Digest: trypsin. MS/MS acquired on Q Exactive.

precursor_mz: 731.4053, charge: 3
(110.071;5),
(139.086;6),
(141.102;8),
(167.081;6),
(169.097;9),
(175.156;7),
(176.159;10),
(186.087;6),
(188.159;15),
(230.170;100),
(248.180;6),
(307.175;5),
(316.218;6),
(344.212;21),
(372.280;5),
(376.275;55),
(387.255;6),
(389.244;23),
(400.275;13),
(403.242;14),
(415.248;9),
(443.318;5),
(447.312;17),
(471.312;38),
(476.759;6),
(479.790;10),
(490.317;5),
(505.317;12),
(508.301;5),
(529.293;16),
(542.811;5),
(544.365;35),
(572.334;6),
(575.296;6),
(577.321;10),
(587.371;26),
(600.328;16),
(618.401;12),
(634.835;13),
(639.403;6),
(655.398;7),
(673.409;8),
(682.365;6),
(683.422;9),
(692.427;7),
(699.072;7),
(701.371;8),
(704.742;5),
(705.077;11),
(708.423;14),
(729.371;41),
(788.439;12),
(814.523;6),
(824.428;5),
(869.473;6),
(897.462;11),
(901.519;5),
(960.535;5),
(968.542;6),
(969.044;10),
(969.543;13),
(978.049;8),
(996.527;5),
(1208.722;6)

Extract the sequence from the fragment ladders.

Precursor m/z = 731.4053, charge = 3+, neutral mass = 2191.194 Da.

y series, reading in from the C-terminus, initial value water plus a proton (19.018):
y1 376.275: +357.257 = K(+229.16)
y2 505.317: +129.042 = E
y3 618.401: +113.084 = L/I
From the last y ion to the whole peptide (MH+): 1573.80 = an open gap

Here is the b series, read from the N-terminus and starting from a proton (1.007):
b1 344.212: +343.205 = N with the terminal +229.16
b2 415.248: +71.036 = A
b3 529.293: +114.045 = N
b4 600.328: +71.035 = A
b5 729.371: +129.043 = E
b7 897.462: +168.091 = possibly A + P (order not shown)
b8 996.527: +99.065 = V

Across the two ladders, b 996.527 to the complement of y 618.401: 578.28 = an open gap

Reading, N- to C-terminus: (tmt)-NANAE{168.091}V{578.28}LEK(tmt) (unresolved stretches are given as masses). I and L are not distinguished.

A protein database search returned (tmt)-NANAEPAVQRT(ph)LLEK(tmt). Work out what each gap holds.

PA accounts for the 168.091 gap (calc. 168.090).
QRT(ph)L accounts for the 578.28 gap (calc. 578.258).
The whole peptide comes to 2191.177 Da, against 2191.194 measured.

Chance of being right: 90%
Fragment matches: {"376.275": "y1", "505.317": "y2", "618.401": "y3", "344.212": "b1", "415.248": "b2", "529.293": "b3", "600.328": "b4", "729.371": "b5", "897.462": "b7", "996.527": "b8", "814.523": "y5-H3PO4", "683.422": "y10-H3PO4++", "682.365": "b11-H3PO4++", "316.218": "a1", "387.255": "a2", "572.334": "a4", "701.371": "a5", "230.170": "cleaved tag"}